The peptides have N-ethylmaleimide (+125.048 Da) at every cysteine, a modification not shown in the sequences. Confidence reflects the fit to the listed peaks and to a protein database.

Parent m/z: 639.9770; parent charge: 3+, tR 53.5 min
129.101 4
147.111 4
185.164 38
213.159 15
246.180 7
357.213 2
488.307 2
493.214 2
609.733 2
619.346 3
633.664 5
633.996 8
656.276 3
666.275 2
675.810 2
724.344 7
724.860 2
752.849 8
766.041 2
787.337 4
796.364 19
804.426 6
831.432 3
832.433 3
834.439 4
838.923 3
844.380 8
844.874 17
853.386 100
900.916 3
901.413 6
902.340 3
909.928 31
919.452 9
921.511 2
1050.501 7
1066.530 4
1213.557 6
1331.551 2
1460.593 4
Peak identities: y1 = 147.111 | y2 = 246.180 | y4 = 488.307 | y5 = 619.346 | y7 = 804.426 | y8 = 919.452 | y9 = 1050.501 | y10 = 1213.557 | y11^2 = 675.810 | y12^2 = 724.344 | y13^2 = 752.849 | y14^2 = 796.364 | y15^2 = 853.386 | y16^2 = 909.928 | b2 = 213.159 | y1-H2O = 129.101 | y3-H2O = 357.213 | y15-H2O^2 = 844.380 | y15-NH3^2 = 844.874 | y16-H2O^2 = 900.916 | y16-NH3^2 = 901.413 | a2 = 185.164
Candidates, best first:
1) VLNSGPHYMDGQMLEVK 99%
Modified residues: none | Share of listed intensity explained: 84% | Source protein: RRM domain-containing protein (AAT19DRAFT_10588, A0A2S9ZZ51) | Protein positions: 261-277

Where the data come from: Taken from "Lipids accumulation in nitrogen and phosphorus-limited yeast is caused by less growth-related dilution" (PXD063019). The study's record names Yarrowia lipolytica and Rhodotorula toruloides. Sample details: strain: IFO0880; material: cells; method: label-free data-dependent acquisition, Orbitrap Fusion Lumos. Proteolytic enzyme: trypsin. Peptide fragmentation: HCD.